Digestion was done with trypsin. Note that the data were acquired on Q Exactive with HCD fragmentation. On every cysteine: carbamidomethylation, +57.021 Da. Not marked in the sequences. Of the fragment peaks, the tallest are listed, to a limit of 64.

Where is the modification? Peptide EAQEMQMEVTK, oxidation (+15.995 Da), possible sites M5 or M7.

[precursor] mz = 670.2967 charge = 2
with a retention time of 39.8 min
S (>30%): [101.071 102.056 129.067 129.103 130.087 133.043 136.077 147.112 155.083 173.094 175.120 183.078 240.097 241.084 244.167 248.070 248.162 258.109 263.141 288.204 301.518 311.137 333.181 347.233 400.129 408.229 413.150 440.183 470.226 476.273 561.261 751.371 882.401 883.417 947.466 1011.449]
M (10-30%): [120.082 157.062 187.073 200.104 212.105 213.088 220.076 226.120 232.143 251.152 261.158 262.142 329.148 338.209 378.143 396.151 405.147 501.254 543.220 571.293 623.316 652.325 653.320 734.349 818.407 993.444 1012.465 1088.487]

M7 is the modified position, so the peptide reads EAQEMQM(ox)EVTK. Ion(s) y5 at 623.316 and y6 at 751.371: match for M7, no match for M5.

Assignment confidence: 0.98
Fragment matches: {"y7": 882.401, "y1": 147.112, "y1-18": 129.103, "y2": 248.162, "b3-18": 311.137, "imm(Q)": 101.071, "y8": 1011.449, "a2": 173.094, "y9-18^2": 561.261, "y6": 751.371, "y1-17": 130.087, "b4-18": 440.183, "b2-18": 183.078, "a1": 102.056, "y3": 347.233, "y4": 476.273, "b3": 329.148, "y5": 623.316, "y6-17": 734.349, "int(QM(ox)E)": 405.147, "y8-18": 993.444}